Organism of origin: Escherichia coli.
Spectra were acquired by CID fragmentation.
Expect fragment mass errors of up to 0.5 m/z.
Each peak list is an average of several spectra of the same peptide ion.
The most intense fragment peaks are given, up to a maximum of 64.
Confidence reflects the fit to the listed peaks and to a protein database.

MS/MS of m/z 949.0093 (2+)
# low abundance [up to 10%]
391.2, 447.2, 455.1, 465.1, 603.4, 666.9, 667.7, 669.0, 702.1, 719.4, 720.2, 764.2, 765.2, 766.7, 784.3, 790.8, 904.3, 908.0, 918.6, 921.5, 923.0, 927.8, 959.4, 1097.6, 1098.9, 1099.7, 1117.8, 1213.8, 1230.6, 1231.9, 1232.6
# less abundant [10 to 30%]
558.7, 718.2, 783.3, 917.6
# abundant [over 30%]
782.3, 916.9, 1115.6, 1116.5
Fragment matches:
* 921.5 = y8
* 1115.6 = y10
* 558.7 = y10^2+
* 1230.6 = y11
* 782.3 = b7
* 1097.6 = y10-H2O
* 783.3 = b7 isotope
* 1116.5 = y10 isotope
Suggested sequence: M(+15.99)AVHPDDPPRPILGLPR, probable
Modified residues: oxidation on M1
Formula: C84H137N25O23S
Share of listed intensity explained: 61%